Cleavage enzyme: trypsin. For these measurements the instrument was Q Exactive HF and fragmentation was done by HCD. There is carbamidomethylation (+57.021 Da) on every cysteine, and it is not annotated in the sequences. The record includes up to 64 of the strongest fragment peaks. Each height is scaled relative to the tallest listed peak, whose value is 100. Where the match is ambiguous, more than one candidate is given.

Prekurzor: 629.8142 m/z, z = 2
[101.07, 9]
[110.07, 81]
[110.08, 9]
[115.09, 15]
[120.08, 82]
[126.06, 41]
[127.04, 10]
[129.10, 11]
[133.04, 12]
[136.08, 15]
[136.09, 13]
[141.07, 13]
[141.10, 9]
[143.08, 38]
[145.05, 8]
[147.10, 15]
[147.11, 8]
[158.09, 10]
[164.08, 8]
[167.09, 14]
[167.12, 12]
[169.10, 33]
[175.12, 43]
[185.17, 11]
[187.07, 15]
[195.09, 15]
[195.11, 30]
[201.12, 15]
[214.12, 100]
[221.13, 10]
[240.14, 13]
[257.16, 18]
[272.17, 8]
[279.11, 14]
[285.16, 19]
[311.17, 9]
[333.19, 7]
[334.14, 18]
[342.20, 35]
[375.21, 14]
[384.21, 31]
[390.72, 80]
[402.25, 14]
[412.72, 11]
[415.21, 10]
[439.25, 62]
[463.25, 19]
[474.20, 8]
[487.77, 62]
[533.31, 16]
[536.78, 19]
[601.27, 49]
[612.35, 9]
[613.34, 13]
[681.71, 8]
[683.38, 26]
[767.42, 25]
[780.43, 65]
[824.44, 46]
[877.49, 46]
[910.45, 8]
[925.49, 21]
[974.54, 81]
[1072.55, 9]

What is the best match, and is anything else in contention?
1. ADFTGHPSISAR (very high)

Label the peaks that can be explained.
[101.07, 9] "n/a"
[110.07, 81] "imm. H"
[110.08, 9] "n/a"
[115.09, 15] "n/a"
[120.08, 82] "imm. F"
[126.06, 41] "n/a"
[127.04, 10] "n/a"
[129.10, 11] "n/a"
[133.04, 12] "n/a"
[136.08, 15] "n/a"
[136.09, 13] "n/a"
[141.07, 13] "n/a"
[141.10, 9] "n/a"
[143.08, 38] "n/a"
[145.05, 8] "n/a"
[147.10, 15] "n/a"
[147.11, 8] "n/a"
[158.09, 10] "y1-NH3"
[164.08, 8] "n/a"
[167.09, 14] "n/a"
[167.12, 12] "n/a"
[169.10, 33] "n/a"
[175.12, 43] "y1"
[185.17, 11] "n/a"
[187.07, 15] "b2"
[195.09, 15] "n/a"
[195.11, 30] "n/a"
[201.12, 15] "n/a"
[214.12, 100] "n/a"
[221.13, 10] "n/a"
[240.14, 13] "n/a"
[257.16, 18] "n/a"
[272.17, 8] "n/a"
[279.11, 14] "n/a"
[285.16, 19] "n/a"
[311.17, 9] "n/a"
[333.19, 7] "y3"
[334.14, 18] "b3"
[342.20, 35] "n/a"
[375.21, 14] "y7-H2O²⁺"
[384.21, 31] "y7²⁺"
[390.72, 80] "n/a"
[402.25, 14] "n/a"
[412.72, 11] "y8²⁺"
[415.21, 10] "n/a"
[439.25, 62] "n/a"
[463.25, 19] "y9²⁺"
[474.20, 8] "b5-H2O"
[487.77, 62] "n/a"
[533.31, 16] "y5"
[536.78, 19] "y10²⁺"
[601.27, 49] "n/a"
[612.35, 9] "y6-H2O"
[613.34, 13] "y6-NH3"
[681.71, 8] "n/a"
[683.38, 26] "n/a"
[767.42, 25] "y7"
[780.43, 65] "n/a"
[824.44, 46] "y8"
[877.49, 46] "n/a"
[910.45, 8] "n/a"
[925.49, 21] "y9"
[974.54, 81] "n/a"
[1072.55, 9] "y10"

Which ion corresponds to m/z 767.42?
It is y7 at m/z 767.42: the last 7 residues (HPSISAR), charge 1+.

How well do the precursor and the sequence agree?
m/z (calc) = 629.8124; error = +2.9 ppm.

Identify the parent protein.
Uncharacterized protein (CHLRE_11g475150v5, A8JFQ9), residues 176 to 187.

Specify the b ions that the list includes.
b2 and b3.